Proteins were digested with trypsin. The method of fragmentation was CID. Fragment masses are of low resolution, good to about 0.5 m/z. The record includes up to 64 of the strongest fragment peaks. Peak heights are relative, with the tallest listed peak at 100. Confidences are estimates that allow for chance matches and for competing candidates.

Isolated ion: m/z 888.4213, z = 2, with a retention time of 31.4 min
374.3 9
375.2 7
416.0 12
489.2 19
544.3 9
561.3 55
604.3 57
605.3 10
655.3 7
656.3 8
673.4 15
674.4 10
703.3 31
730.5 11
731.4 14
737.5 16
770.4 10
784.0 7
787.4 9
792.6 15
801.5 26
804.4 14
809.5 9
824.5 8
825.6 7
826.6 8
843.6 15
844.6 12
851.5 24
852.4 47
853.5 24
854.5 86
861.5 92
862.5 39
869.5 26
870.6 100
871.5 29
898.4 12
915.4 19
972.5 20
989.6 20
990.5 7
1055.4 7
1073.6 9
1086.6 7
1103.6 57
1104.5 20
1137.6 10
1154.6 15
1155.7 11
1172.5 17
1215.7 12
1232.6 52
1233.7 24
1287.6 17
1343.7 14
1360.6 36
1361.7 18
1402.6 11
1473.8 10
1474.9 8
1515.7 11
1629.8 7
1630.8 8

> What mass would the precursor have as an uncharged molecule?
M = (m/z − 1.00728) × 2 = 1774.828 Da.

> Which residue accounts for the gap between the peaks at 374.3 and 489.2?
For a gap of 114.9, the match is aspartate (D), with residue mass 115.0.

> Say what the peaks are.
374.3: y3; 489.2: y4; 604.3: y5; 703.3: y6; 804.4: y7; 861.5: y8; 989.6: y9; 1103.6: y10; 1232.6: y11; 1360.6: y12; 1473.8: y13; 737.5: y13++; 801.5: y14++; 544.3: b5; 673.4: b6; 915.4: b8; 972.5: b9; 1073.6: b10; 1172.5: b11; 1287.6: b12; 1402.6: b13; 1515.7: b14; 1629.8: b15; 1086.6: y10-NH3; 655.3: b6-H2O; 656.3: b6-NH3; 770.4: b7-NH3; 898.4: b8-NH3; 1055.4: b10-H2O; 1154.6: b11-H2O; 787.4: b7 or y7-NH3; 605.3: y5 isotope; 862.5: y8 isotope; 990.5: y9 isotope; 1104.5: y10 isotope; 1155.7: b11-H2O isotope; 1233.7: y11 isotope; 1361.7: y12 isotope; 1474.9: y13 isotope; 1630.8: b15 isotope

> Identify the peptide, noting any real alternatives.
SSQLQENQGTVDDLNK (confidence 0.99)

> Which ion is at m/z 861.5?
That's y8 at m/z 861.5, in other words the last 8 residues (GTVDDLNK), charge 1+.

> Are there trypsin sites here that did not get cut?
No site was missed.

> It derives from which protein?
TolA-binding protein (SAMN02745229_02673, A0A1M5ZU29, Butyrivibrio fibrisolvens), residues 293 to 308.

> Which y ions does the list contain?
y3, y4, y5, y6, y7, y8, y9, y10, y11, y12, y13 and y14.